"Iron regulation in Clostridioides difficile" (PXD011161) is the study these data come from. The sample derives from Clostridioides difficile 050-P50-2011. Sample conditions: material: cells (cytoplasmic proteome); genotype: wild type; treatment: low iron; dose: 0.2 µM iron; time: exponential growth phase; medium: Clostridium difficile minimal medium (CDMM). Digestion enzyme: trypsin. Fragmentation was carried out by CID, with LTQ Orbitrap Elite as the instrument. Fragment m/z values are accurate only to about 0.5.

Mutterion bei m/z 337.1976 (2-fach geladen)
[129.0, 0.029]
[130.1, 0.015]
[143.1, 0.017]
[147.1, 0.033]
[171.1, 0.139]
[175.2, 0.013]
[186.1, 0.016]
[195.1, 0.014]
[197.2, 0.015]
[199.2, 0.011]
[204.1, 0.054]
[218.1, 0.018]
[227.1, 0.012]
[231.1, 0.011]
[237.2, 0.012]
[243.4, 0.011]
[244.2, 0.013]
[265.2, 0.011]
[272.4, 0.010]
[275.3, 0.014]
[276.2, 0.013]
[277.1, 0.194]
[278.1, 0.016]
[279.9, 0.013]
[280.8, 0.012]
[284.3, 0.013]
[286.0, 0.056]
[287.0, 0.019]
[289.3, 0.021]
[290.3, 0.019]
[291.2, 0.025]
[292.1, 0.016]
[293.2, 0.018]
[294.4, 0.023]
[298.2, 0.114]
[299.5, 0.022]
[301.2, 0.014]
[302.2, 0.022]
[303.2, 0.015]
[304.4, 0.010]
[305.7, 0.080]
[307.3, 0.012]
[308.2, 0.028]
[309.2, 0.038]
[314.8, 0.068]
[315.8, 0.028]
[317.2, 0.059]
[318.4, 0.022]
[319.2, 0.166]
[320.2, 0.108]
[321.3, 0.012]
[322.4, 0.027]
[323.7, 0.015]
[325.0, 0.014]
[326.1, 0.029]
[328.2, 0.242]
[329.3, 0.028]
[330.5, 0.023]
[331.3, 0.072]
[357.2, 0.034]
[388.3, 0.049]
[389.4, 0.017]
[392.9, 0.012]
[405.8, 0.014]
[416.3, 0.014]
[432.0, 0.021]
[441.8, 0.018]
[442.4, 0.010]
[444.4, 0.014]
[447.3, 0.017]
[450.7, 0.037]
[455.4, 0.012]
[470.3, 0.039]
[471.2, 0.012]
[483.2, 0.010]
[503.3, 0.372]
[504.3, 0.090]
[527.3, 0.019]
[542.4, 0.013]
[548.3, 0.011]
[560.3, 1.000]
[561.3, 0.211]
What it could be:
* IGDAIGK, very strong
Modifications: none
Molecular formula: C29H52N8O10
Bond coverage: 6 of 6
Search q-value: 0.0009
Peak assignments: 147.1 (y1), 171.1 (b2), 204.1 (y2), 317.2 (y3), 328.2 (precursor-18(2+)), 357.2 (b4), 388.3 (y4), 389.4 (y4 isotope), 470.3 (b5), 471.2 (b5 isotope), 503.3 (y5), 504.3 (y5 isotope), 560.3 (y6), 561.3 (y6 isotope)